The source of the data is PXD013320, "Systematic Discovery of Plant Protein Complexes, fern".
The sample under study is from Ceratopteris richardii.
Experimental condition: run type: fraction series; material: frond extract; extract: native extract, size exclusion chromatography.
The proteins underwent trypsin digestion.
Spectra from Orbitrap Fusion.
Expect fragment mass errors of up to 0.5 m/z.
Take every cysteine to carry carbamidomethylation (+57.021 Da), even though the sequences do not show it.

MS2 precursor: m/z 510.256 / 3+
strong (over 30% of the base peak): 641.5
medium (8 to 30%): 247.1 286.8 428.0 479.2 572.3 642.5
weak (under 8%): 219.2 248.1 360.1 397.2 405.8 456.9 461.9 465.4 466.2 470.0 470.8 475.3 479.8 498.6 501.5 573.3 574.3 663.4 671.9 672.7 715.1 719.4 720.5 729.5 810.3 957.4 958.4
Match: ADFHQPNFPGASLK
Match confidence: very strong, 99%
Formula: C70H101N19O20 | Explained intensity: 28% | Cleavages seen: 4 of 13
Peak annotations:
y5	475.3
y6	572.3
y6^2+	286.8
y7	719.4
y12^2+	671.9
b7	810.3
b7^2+	405.8
b8	957.4
b8^2+	479.2
y9-H2O^2+	456.9
y6 iso1	573.3
b8 iso1	958.4